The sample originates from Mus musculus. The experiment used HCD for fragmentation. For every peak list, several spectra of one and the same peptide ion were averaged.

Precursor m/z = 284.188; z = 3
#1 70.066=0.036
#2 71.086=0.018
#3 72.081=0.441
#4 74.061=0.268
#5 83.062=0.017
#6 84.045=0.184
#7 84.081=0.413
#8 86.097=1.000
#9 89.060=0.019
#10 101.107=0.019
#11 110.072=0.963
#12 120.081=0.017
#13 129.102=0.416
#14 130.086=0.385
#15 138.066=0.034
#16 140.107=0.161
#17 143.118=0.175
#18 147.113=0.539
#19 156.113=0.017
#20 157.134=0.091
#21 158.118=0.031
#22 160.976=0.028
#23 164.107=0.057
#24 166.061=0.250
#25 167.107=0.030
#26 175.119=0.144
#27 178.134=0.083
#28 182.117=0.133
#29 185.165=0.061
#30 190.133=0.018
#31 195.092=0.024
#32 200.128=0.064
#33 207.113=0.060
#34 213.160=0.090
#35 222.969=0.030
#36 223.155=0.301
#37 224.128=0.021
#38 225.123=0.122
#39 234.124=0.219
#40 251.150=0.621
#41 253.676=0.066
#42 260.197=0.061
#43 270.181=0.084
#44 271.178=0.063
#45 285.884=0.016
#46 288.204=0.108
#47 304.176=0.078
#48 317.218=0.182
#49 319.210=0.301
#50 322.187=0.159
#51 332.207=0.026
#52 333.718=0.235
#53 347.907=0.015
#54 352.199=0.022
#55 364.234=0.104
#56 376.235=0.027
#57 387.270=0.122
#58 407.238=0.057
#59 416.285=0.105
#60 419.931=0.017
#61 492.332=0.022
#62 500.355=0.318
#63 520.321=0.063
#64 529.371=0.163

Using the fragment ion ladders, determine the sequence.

Neutral precursor mass: 849.542 Da, from m/z 284.188 at charge 3+.

y ions in order from the C-terminus, measured from water plus a proton (19.018):
y1 147.113: +128.095 = K
y2 260.197: +113.084 = L/I
y3 317.218: +57.021 = G
y4 416.285: +99.067 = V
y5 529.371: +113.086 = L/I
Last y ion to MH+: 321.18 = an unassigned stretch

These steps get as far as [321.18]LVGLK, leaving the gaps open. I and L are not distinguished.

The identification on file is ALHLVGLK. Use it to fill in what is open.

321.18 Da is ALH, whose residues add up to 321.180.
Its calculated mass is 849.544 Da, and the precursor gives 849.542.

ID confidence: near certain, 99%
Assigned peaks:
72.081  immonium V
74.061  y1++
84.081  immonium K-NH3
86.097  immonium L/I
101.107  immonium K
110.072  immonium H
129.102  y1-H2O
130.086  y1-NH3
147.113  y1
157.134  a2
185.165  int(LV-CO)
213.160  int(LV)
223.155  int(LH-CO)
251.150  int(LH)
260.197  y2
270.181  int(LVG)
304.176  b3-H2O
317.218  y3
322.187  b3
333.718  y6++
364.234  int(LHL)
407.238  int(HLVG)
416.285  y4
529.371  y5